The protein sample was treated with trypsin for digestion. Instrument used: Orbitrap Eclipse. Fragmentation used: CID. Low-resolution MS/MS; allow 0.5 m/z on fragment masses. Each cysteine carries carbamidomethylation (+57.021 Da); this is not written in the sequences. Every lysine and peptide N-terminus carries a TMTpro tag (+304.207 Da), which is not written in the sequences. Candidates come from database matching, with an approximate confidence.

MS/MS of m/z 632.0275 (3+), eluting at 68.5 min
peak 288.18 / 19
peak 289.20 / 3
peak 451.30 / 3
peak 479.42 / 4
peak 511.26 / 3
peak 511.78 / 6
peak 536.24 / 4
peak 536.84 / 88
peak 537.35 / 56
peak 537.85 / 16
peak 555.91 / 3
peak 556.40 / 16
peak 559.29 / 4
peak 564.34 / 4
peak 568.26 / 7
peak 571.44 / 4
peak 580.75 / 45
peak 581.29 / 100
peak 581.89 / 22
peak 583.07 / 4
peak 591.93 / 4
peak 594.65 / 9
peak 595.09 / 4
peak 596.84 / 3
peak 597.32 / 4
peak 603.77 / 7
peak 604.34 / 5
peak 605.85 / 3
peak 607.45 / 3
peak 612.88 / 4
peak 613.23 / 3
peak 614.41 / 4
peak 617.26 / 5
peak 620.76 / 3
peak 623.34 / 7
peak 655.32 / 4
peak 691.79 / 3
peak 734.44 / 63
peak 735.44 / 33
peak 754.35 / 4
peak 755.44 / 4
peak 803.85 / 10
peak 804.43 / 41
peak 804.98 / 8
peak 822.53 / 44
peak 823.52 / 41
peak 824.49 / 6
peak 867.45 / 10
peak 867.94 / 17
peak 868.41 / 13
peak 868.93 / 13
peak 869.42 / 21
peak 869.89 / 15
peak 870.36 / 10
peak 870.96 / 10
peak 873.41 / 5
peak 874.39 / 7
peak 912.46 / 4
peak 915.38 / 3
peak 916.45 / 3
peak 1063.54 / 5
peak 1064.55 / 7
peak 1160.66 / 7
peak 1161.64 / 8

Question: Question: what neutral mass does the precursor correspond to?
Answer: Mass (neutral) 1893.061 Da, computed as (m/z − 1.00728) × 3.

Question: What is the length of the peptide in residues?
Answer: The peptide is 15 residues long.

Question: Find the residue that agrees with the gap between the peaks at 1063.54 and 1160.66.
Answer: Here the gap is 97.12, a match for proline (P) with its residue mass of 97.05.

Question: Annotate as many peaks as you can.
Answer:
mz,ion
288.18,y2 +LR
655.32,y5 +HDD
754.35,y6 +V
867.45,y7 +L
1063.54,y9 +PV
1160.66,y10 +P
581.29,y10^2
564.34,b3 +SAT
734.44,b5 +AV
804.43,b13^2
617.26,b4-18
536.24,a3
735.44,b5 M+1

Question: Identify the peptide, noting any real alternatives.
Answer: SATAVPPVLVHDDLR - high, 95%

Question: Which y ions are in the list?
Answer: y2, y5, y6, y7, y9 and y10.

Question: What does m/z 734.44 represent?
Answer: Ion b5 is the peak at m/z 734.44: the first 5 residues (SATAV), charge 1+.

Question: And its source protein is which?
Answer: Two-component response regulator (KY5_7446, A0A291QLV7), residues 115 to 129.

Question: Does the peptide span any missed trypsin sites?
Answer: Zero missed sites.